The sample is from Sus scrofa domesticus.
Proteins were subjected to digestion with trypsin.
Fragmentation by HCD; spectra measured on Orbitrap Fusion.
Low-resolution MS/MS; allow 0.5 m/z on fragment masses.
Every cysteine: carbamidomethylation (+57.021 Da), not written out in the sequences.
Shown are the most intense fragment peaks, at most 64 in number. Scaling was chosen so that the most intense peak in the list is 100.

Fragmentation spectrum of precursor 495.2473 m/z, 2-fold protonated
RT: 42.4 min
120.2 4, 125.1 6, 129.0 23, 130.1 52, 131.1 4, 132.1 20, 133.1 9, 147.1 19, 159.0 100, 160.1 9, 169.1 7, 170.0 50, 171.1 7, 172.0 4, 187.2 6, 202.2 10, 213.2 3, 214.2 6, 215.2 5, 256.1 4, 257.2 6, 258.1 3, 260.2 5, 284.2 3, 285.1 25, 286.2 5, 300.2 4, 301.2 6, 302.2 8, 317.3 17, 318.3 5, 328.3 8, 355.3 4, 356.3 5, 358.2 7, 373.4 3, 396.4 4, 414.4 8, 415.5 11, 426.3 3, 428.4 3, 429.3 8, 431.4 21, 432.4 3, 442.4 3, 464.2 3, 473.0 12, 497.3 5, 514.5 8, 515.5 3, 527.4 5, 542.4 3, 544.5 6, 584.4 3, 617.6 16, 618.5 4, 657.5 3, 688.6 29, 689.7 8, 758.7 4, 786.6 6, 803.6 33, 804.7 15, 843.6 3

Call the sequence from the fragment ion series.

Precursor (2+) at m/z 495.2473: neutral mass 988.480 Da.

Start at 19.018 (water plus a proton) and follow the y series from the C-terminus:
y1 147.1: +128.1 = K/Q
y2 260.2: +113.1 = L/I
y3 317.3: +57.1 = G
y4 431.4: +114.1 = N
y5 617.6: +186.2 = W
y6 688.6: +71.0 = A
y7 803.6: +115.0 = D
What is left from the last y ion to MH+: 185.9 = W

Take a proton (1.007) as the start and read the b series from the N-terminus:
b2 302.2: +301.2 = perhaps D + W (order unknown)
b3 373.4: +71.2 = A
b 843.6: +470.2 = a gap, not read here
Delta (MH+ - H2O - last b): 127.9 = K/Q

Match = WDAWNGLK, mass (calc.) = 988.477 Da. The ladders do not distinguish L from I or K from Q.

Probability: 99%
Fragment annotation: y1-H2O (129.0), y1-NH3 (130.1), y1 (147.1), y2 (260.2), b2-H2O (284.2), y3-NH3 (300.2), b2 (302.2), y3 (317.3), b3-H2O (355.3), b3 (373.4), y4-NH3 (414.4), y4 (431.4), y4 M+1 (432.4), y5 (617.6), y5 M+1 (618.5), y6 (688.6), y6 M+1 (689.7), y7 (803.6), y7 M+1 (804.7), b7 (843.6)